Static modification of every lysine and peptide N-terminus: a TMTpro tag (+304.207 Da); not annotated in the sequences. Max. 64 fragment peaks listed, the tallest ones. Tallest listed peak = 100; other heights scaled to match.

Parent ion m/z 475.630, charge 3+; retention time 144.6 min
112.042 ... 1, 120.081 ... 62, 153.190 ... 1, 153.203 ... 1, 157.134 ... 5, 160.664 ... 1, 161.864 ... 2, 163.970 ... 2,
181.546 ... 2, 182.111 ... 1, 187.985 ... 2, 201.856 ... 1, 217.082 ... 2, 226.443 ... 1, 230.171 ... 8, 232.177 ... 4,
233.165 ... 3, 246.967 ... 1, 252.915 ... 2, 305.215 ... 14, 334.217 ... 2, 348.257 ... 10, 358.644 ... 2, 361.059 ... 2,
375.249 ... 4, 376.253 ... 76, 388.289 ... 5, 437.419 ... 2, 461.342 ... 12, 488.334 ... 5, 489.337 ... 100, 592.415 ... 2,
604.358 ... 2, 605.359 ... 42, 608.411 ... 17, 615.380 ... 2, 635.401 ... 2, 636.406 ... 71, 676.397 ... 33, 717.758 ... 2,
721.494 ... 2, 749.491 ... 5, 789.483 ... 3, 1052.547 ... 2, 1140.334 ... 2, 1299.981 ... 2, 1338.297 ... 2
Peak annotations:
605.359: y3 +D[Dehydrated]GK
676.397: y4 +A
789.483: y5 +L
376.253: b1 +A
489.337: b2 +I
636.406: b3 +F
749.491: b4 +L
348.257: a1
461.342: a2
608.411: a3
721.494: a4
120.081: immonium F
305.215: whole tag
Call: AIFLAD[Dehydrated]GK [90%]
Modified residues: dehydration on D6
Chemical formula: C55[13C]14H111N11[15N]4O16
Monoisotopic mass: 1423.8684 Da
Share of listed intensity explained: 85%
Protein match: Coronin-1B (Coro1b, Q9WUM3)
Residues: 226-233
Protein's organism: Mus musculus
Neutral mass: 1423.868 Da
Order taken from the database: D6-K8

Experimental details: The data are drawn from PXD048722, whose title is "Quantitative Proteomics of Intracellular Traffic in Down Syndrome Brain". Organism of origin: Mus musculus. Sample conditions: strain: Ts65Dn x B6C3F1 offspring; material: cerebral cortex synaptic fraction; extract: Triton-insoluble synaptic fraction. Protein cleavage by trypsin. For these measurements the instrument was Orbitrap Fusion.